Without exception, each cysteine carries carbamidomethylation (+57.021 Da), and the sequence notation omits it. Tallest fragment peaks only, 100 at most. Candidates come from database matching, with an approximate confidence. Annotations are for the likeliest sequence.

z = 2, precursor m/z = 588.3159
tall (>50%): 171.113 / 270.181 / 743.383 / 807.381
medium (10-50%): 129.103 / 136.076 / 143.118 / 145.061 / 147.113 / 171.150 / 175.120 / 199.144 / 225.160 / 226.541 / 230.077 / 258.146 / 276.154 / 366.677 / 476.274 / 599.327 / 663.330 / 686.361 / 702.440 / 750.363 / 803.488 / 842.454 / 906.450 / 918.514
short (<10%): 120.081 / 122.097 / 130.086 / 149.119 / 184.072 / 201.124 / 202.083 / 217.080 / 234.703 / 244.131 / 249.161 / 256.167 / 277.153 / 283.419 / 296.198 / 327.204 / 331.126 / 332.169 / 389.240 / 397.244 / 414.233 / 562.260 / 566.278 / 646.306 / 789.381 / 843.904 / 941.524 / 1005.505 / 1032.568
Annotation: y1 +R (175.12), y4 +PM[Oxidation]F (566.28), y5 +P (663.33), y5 2+ (332.17), y6 +S (750.36), y7 +G (807.38), y8 +V (906.45), y9 +V (1005.51), b2 +AV (171.11), b3 +V (270.18), y5-CH4SO (599.33), y5-NH3 (646.31), y6-CH4SO (686.36), y6-H2O 2+ (366.68), y7-CH4SO (743.38), y7-H2O (789.38), y8-CH4SO (842.45), y9-CH4SO (941.52), a2 (143.12), int(VV-CO) (171.15), int(VV) (199.14), int(VGS) (244.13), int(VVG) (256.17), imm(F) (120.08)
Candidate sequences:
* AVVVGSPPM[Oxidation]FR, probability 0.99
Mods: oxidation on M9
Chemical formula: C53H86N14O14S
Theoretical neutral mass: 1174.6169 Da
Intensity explained: 65%
Likely co-fragmented peptide: GSNDTLLSIEK (2+, m/z 588.81): b2 (145.06), y1 (147.11), y2 (276.15), y3 (389.24), y4 (476.27), y6 (702.44), y7 (803.49), y8 (918.51)

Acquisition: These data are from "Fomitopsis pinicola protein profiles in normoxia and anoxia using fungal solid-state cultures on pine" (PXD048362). Species sampled: Fomitopsis pinicola. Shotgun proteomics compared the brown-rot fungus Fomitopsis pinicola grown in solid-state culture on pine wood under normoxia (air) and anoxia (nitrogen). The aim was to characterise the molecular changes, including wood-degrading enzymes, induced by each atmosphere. The protein sample was treated with trypsin for digestion. Instrument for these spectra: Orbitrap Exploris 480.